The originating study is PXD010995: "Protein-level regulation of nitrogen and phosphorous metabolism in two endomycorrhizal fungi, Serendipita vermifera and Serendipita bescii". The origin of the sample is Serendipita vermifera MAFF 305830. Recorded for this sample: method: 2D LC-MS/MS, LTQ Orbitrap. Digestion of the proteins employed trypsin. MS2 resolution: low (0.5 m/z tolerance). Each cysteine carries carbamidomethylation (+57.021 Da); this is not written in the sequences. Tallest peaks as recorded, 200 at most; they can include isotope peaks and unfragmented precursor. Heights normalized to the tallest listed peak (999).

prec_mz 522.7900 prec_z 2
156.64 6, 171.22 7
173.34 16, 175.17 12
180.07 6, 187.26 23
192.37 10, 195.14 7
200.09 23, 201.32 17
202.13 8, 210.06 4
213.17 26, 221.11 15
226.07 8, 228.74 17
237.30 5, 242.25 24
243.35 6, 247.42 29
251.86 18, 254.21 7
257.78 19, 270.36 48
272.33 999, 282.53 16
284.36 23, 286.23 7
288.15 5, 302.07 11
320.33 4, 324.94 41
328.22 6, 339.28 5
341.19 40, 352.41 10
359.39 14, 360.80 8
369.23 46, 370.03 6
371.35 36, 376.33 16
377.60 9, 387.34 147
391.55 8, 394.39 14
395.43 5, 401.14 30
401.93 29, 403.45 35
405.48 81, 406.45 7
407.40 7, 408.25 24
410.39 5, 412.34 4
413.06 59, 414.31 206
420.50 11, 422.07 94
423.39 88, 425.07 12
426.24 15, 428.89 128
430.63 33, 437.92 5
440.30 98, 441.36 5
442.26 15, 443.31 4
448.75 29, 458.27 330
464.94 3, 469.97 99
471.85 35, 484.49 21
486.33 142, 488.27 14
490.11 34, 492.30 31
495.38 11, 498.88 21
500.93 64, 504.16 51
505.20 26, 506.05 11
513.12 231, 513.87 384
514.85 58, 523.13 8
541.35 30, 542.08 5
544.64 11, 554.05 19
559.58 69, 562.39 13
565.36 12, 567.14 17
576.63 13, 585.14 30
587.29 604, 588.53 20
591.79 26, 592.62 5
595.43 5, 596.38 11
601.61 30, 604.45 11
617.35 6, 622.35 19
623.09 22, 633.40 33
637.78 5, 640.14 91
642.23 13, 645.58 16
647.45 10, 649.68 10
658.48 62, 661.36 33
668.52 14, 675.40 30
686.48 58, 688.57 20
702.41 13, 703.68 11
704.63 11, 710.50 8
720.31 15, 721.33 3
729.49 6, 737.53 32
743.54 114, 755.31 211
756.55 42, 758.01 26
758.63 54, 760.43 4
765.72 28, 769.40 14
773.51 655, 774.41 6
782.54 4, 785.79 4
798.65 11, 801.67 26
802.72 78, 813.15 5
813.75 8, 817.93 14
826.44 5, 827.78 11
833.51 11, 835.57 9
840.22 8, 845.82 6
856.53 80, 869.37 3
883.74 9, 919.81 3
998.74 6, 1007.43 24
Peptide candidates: {"STLGVTVDPR": 0.99}
Modified residues: none
Calculated monoisotopic mass: 1043.5611 Da
Matched intensity: 54%
Bonds covered: 7 of 9
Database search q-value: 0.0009
Taxon: Serendipita vermifera
Residues the ladder does not order: S1-T2, P9-R10
Explained peaks: [(272.33, "y2 +PR"), (387.34, "y3 +D"), (486.33, "y4 +V"), (587.29, "y5 +T"), (686.48, "y6 +V"), (743.54, "y7 +G"), (856.53, "y8 +L"), (428.89, "y8++"), (458.27, "b5"), (658.48, "b7 +TV"), (773.51, "b8 +D"), (369.23, "y3-H2O"), (284.36, "b3-H2O"), (341.19, "b4-H2O"), (440.30, "b5-H2O"), (541.35, "b6-H2O"), (513.87, "precursor-H2O++"), (441.36, "b5-H2O iso1"), (774.41, "b8 iso1")]